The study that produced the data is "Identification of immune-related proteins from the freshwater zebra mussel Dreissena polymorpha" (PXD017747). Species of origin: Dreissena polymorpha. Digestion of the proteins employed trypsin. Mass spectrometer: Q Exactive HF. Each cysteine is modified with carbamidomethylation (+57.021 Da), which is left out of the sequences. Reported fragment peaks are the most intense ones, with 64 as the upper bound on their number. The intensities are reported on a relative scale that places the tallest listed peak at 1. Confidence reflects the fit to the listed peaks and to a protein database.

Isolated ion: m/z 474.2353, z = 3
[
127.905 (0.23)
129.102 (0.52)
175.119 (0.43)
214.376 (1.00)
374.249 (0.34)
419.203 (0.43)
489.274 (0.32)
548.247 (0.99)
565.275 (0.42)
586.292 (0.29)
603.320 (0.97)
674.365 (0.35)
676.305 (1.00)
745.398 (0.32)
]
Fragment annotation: b5 676.305 | b4 548.247 | y5 603.320 | b3 419.203 | y1 175.119 | y6 674.365 | y3 374.249 | y7 745.398 | y4 489.274 | y5-NH3 586.292
Ranked matches:
  RFDEQAANDKAR - 99%
Modified residues: none; Error: -1.0 ppm; Share of listed intensity explained: 71%; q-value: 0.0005; Precursor neutral mass: 1419.684 Da